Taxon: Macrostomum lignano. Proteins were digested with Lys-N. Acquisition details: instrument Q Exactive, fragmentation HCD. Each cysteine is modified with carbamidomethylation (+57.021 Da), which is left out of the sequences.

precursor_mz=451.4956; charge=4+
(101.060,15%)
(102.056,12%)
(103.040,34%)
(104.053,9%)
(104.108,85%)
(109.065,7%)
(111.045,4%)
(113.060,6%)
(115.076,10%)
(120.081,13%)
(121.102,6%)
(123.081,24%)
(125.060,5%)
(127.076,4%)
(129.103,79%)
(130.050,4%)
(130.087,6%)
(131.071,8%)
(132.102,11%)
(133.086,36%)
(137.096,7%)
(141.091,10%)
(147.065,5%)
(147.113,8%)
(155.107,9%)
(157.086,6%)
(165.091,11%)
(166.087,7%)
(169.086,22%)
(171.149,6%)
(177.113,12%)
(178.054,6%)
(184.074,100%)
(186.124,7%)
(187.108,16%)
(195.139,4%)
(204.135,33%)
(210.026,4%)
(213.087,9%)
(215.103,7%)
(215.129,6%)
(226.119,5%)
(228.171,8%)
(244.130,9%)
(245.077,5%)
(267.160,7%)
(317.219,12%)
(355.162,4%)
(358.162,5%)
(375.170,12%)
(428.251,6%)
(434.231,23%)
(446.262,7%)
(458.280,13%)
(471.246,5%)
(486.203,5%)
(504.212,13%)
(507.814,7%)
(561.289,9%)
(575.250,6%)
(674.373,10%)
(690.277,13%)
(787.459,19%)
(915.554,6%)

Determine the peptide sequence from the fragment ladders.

The 4+ precursor at m/z 451.4956 corresponds to a neutral mass of 1801.953 Da.

The y ladder begins at 19.018 (water plus a proton) and is read from the C-terminus:
y1 147.113: +128.095 = K
y2 204.135: +57.022 = G
y3 317.219: +113.084 = L/I
y4 446.262: +129.043 = E
y5 561.289: +115.027 = D
y6 674.373: +113.084 = L/I
y7 787.459: +113.086 = L/I
y8 915.554: +128.095 = K
What is left from the last y ion to MH+: 887.41 = an open gap

b ladder from the N-terminus, baseline proton = 1.007:
b2 244.130: +243.123 = tentatively D + K, or R + S, order unknown
b3 375.170: +131.040 = M
b4 504.212: +129.042 = E
b5 575.250: +71.038 = A
b6 690.277: +115.027 = D

Given the precursor mass, the b ion at 690.277 and the y ion at 915.554 break bonds that are 198.14 apart: maybe V + V

The steps fix <gap 243.123>MEAD<gap 198.14>KLLDELGK, where a mass stands for residues that they leave open. I and L are not distinguished.

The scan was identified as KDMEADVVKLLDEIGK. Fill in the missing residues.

243.123 = KD (calculated 243.122)
198.14 = VV (calculated 198.137)
Calculated mass 1801.950 Da; observed 1801.953 Da.

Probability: 0.99
Ions assigned: 102.056 [immonium E]; 104.053 [immonium M]; 129.103 [y1-H2O]; 130.087 [y1-NH3]; 147.113 [y1]; 186.124 [y2-H2O]; 187.108 [y2-NH3]; 204.135 [y2]; 226.119 [b2-H2O]; 244.130 [b2]; 317.219 [y3]; 358.162 [int. LDE]; 375.170 [b3]; 428.251 [y4-H2O]; 446.262 [y4]; 458.280 [y8^2]; 471.246 [int. LLDE]; 486.203 [b4-H2O]; 504.212 [b4]; 507.814 [y9^2]; 561.289 [y5]; 575.250 [b5]; 674.373 [y6]; 690.277 [b6]; 787.459 [y7]; 915.554 [y8]